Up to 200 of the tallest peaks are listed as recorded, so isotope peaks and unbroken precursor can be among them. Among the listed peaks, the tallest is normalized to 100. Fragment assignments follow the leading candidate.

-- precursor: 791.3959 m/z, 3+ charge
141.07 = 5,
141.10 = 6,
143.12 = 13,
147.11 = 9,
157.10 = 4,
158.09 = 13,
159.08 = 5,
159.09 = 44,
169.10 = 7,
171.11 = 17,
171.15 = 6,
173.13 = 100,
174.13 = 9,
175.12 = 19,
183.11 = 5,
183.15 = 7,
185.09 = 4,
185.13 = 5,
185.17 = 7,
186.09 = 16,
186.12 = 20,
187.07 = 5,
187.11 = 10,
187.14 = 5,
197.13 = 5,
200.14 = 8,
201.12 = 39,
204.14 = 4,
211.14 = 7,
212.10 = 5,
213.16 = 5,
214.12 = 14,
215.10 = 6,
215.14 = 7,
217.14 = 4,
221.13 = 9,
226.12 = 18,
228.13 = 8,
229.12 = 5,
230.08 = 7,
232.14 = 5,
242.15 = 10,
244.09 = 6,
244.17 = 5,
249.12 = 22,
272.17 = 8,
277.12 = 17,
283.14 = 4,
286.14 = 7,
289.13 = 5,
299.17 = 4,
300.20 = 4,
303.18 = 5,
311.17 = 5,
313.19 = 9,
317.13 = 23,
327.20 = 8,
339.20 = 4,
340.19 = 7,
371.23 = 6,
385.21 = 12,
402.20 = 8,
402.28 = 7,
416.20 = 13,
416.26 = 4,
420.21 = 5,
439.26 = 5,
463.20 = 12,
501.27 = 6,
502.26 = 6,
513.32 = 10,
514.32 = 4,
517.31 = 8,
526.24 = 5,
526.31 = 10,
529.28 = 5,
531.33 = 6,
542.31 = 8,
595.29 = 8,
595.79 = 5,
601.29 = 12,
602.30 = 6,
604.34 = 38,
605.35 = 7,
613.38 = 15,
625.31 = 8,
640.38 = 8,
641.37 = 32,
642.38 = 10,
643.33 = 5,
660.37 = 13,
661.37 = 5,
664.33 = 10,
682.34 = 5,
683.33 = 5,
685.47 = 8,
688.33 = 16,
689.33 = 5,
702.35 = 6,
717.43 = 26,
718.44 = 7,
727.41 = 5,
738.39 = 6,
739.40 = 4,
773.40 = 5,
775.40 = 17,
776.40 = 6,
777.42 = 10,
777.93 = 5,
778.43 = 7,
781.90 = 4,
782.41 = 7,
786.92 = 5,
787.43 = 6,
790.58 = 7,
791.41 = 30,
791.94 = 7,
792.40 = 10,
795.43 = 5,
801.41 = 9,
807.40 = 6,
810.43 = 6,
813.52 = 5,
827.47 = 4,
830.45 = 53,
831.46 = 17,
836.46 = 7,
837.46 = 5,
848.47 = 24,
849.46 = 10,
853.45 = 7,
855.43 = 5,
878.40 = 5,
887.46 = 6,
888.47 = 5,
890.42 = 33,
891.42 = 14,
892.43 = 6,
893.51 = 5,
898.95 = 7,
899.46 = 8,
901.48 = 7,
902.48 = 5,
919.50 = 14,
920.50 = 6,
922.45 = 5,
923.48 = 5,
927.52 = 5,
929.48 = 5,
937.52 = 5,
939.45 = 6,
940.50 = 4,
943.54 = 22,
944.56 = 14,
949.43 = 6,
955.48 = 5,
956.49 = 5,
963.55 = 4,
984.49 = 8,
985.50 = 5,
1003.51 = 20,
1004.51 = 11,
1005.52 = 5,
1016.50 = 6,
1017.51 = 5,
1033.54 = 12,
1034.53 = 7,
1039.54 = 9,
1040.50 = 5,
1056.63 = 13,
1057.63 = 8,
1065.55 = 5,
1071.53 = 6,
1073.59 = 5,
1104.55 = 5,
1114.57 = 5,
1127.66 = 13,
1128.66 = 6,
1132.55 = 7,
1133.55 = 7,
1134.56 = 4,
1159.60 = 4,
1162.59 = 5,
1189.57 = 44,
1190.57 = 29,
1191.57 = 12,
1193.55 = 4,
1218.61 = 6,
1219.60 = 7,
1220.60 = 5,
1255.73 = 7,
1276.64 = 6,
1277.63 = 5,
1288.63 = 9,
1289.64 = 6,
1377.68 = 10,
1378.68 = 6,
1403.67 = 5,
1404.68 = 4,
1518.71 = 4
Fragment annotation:
ion	m/z
y(1) +R	175.12
y(2) +G	232.14
y(3) +A	303.18
y(4) +L	416.26
y(5) +T	517.31
y(6) +S	604.34
y(7) +I	717.43
y(8) +M	848.47
y(9) +A	919.50
y(10) +N	1033.54
y(11) +E	1162.59
y(12) +N	1276.64
y(13) +T	1377.68
y(14)++ +K[Carbamidomethyl]	781.90
y(15)++ +F	855.43
y(16)++ +S	898.95
y(17)++ +I	955.48
b(2) +FE	277.12
b(3) +W	463.20
y(1)-NH3	158.09
y(8)-H2O	830.45
y(9)-H2O	901.48
y(14)-NH3++	773.40
y(18)-H2O++	1039.54
y(19)-NH3++	1104.55
b(9)-NH3	1193.55
a(2)	249.12
internal LAG	242.15
internal NAM	317.13
imm W	159.09
y(6) isotope	605.35
y(7) isotope	718.44
y(14)++ isotope	782.41
y(8)-H2O isotope	831.46
y(8) isotope	849.46
y(16)++ isotope	899.46
y(9)-H2O isotope	902.48
y(9) isotope	920.50
y(13) isotope	1378.68
Top hit: FEWISFK[Carbamidomethyl]TNENAMISTLAGR
Confidence in the match: 70%
Precursor neutral mass: 2371.166 Da

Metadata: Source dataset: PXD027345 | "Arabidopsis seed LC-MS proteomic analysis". The sample is from Arabidopsis thaliana. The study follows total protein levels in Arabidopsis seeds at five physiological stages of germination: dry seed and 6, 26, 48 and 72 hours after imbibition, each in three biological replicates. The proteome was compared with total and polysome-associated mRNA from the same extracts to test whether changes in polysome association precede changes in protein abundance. Recorded for this sample: strain: Columbia-0; material: germinating seeds; genotype: wild type; extract: total protein, chloroform/methanol precipitation, tryptic digest. Proteins were digested with trypsin. The instrument was Q Exactive HF, and the fragmentation method was HCD.